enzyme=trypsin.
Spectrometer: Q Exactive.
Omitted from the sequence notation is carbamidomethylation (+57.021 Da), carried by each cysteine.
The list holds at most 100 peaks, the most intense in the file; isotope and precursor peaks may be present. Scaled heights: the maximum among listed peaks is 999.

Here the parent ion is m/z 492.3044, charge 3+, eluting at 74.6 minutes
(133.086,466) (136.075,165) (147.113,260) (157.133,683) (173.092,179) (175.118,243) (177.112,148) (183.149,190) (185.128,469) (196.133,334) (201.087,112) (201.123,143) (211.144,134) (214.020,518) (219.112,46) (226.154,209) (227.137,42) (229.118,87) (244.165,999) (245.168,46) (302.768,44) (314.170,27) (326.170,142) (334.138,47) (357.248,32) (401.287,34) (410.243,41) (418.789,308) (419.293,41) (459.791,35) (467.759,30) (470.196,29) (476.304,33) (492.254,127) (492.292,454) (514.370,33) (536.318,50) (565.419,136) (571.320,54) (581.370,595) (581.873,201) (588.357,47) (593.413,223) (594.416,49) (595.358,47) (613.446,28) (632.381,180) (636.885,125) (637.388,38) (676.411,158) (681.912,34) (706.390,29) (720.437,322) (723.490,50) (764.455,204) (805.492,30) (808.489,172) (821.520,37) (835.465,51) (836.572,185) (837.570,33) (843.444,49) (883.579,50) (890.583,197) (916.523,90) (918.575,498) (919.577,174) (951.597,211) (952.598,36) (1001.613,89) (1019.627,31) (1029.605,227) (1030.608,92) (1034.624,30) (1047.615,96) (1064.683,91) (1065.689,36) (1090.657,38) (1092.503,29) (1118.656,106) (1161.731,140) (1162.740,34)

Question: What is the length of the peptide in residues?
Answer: 13 residues in total.

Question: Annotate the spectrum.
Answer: 147.113 y1; 244.165 y2; 357.248 y3; 723.490 y6; 836.572 y7; 418.789 y7^2; 951.597 y8; 476.304 y8^2; 1064.683 y9; 1161.731 y10; 581.370 y10^2; 185.128 b2; 314.170 b3; 1118.656 b10; 226.154 y2-H2O; 227.137 y2-NH3; 636.885 y11-H2O^2; 157.133 a2; 1090.657 a10; 326.170 int PLD; 595.358 int PLDIR; 245.168 y2+i; 419.293 y7^2+i; 581.873 y10^2+i; 637.388 y11-H2O^2+i; 837.570 y7+i; 952.598 y8+i; 1065.689 y9+i; 1162.740 y10+i

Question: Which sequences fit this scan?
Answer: LAEPLDIRPLLPK (0.99)

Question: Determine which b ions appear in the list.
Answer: b2, b3 and b10.

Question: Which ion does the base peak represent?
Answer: m/z 244.165 is identified as y2, representing the last 2 residues (PK), charge 1+.